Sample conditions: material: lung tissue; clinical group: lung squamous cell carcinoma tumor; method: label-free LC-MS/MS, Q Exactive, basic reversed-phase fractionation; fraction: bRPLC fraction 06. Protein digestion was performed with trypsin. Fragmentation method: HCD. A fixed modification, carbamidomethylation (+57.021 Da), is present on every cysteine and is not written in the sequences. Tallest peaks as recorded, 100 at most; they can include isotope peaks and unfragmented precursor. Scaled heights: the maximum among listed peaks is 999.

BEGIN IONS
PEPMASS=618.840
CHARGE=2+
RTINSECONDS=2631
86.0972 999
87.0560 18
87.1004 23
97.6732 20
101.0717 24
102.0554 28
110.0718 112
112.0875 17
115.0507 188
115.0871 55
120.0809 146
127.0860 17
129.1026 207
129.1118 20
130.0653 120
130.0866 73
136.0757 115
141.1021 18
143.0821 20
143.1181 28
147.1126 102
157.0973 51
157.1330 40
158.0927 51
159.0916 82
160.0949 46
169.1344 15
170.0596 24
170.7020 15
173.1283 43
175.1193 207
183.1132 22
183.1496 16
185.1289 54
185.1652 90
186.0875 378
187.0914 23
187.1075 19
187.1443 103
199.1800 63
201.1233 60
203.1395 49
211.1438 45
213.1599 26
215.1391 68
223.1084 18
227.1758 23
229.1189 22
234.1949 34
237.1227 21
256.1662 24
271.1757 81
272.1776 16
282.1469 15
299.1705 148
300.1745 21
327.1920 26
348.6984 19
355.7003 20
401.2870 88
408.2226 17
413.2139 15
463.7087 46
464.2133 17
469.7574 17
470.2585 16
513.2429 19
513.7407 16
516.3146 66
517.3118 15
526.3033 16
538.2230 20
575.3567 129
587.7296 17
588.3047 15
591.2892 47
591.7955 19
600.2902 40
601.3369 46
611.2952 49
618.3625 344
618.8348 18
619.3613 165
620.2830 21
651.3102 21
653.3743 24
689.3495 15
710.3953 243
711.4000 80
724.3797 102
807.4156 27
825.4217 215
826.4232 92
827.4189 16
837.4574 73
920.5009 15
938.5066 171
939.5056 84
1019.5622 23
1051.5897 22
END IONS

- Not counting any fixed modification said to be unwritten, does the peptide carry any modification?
  Yes, the following: carbamylation on the N-terminus.

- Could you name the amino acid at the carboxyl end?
  R = arginine.

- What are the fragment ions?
  imm(L/I) = 86.0972, a1 = 87.0560, imm(L/I) iso1 = 87.1004, imm(H) = 110.0718, imm(R-NH3) = 112.0875, b1 = 115.0507, internal AL-CO = 157.1330, a2 = 158.0927, y1 = 175.1193, internal AL = 185.1289, b2 = 186.0875, b2 iso1 = 187.0914, internal LL-CO = 199.1800, internal LD-CO = 201.1233, internal LL = 227.1758, internal LD = 229.1189, a3 = 271.1757, a3 iso1 = 272.1776, b3 = 299.1705, b3 iso1 = 300.1745, y5^2+ = 327.1920, y6^2+ = 355.7003, y3 = 401.2870, y7^2+ = 413.2139, y8^2+ = 469.7574, y8^2+ iso1 = 470.2585, y4 = 516.3146, y9^2+ = 526.3033, p^2+ = 618.8348, y5 = 653.3743, y6 = 710.3953, y6 iso1 = 711.4000, y7-H2O = 807.4156, y7 = 825.4217, y7 iso1 = 826.4232, y7 iso2 = 827.4189, y8-H2O = 920.5009, y8 = 938.5066, y8 iso1 = 939.5056, y9 = 1051.5897

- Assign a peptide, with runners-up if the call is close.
  [+43.0058]-AALLDGHDLLR
How sure: 99%

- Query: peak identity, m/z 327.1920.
  m/z 327.1920 = y5^2+; the last 5 residues (HDLLR), charge 2+.